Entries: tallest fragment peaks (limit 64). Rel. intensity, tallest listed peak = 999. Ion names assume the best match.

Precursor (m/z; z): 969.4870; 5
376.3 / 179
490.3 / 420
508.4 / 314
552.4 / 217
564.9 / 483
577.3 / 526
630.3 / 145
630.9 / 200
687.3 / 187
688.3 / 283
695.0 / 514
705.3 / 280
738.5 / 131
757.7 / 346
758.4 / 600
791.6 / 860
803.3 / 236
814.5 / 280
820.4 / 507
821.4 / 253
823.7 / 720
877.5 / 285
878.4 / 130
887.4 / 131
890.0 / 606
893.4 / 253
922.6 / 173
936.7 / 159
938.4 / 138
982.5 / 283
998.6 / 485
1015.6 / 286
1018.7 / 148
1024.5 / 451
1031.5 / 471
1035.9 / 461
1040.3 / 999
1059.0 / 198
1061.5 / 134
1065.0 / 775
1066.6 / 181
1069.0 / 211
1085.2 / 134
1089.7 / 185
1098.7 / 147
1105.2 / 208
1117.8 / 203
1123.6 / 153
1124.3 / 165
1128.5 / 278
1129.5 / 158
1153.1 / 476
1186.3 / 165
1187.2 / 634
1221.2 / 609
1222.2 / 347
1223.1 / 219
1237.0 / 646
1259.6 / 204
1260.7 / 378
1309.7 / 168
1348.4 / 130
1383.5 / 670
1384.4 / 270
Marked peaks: 376.3 (y1); 490.3 (y2); 577.3 (y3); 705.3 (y4); 820.4 (y5); 877.5 (y13^2); 1153.1 (y18^2); 1237.0 (y19^2); 1024.5 (y22^3); 1123.6 (y25^3); 687.3 (b4); 758.4 (b5); 1015.6 (b7); 1128.5 (b8); 1259.6 (b9); 738.5 (b11^2); 1383.5 (b20^2); 688.3 (y4-NH3); 1221.2 (b18-H3PO4^2); 1309.7 (b19-H2O^2); 821.4 (y5 iso1); 1129.5 (b8 iso1)
Best candidate: [TMT6plex]-EQLSAQELMESGLQIQK[TMT6plex]S[Phospho]PEPEVLSTQEDLFDQSNK[TMT6plex] 75%; [TMT6plex]-EQLSAQELMES[Phospho]GLQIQK[TMT6plex]SPEPEVLSTQEDLFDQSNK[TMT6plex] 20%
Protein: TP53-binding protein 1 (TP53BP1, Q12888); Position in protein: 277-312; Measured neutral mass: 4842.399 Da

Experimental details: Sample source (organism): Homo sapiens. Proteolysis was carried out with trypsin. MS instrument: Orbitrap Fusion Lumos | fragmentation: CID. Fragments were measured at unit resolution, so match them within 0.5 m/z.